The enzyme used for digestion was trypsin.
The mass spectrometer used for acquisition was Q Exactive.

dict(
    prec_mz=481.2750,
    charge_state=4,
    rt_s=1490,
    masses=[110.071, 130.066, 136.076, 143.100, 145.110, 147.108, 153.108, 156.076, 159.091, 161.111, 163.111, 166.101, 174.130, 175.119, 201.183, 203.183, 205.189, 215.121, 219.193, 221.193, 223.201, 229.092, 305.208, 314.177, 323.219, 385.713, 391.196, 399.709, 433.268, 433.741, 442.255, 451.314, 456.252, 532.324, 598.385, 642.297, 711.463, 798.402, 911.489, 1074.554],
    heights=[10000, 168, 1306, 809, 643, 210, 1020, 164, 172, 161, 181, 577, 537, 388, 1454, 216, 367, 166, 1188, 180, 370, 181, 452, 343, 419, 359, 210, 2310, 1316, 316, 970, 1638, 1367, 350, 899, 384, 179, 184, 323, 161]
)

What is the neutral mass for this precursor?
1921.071 Da; that is (m/z − 1.00728) times 4.

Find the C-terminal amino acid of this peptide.
That is lysine (K).

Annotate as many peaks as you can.
y1 +K(itraq8) 451.314, y2 +F 598.385, y3 +L 711.463, b1 +(itraq8)-Q 433.268, b3^2 +HG 314.177, b5 +GN 798.402, b5^2 399.709, b6 +L 911.489, b6^2 456.252, b7 +Y 1074.554, b5-NH3^2 391.196, internal GGN 229.092, imm(H) 110.071, imm(Y) 136.076, intact tag 305.208

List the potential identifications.
(itraq8)-QHGGNLYHLFK(itraq8) (prob. 99%)

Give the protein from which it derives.
Intelectin (Q4U122), residues 189 to 199 (not unique: other genes encoding it, 1).

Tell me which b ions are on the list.
b1, b3, b5, b6 and b7.

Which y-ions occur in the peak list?
y1, y2 and y3.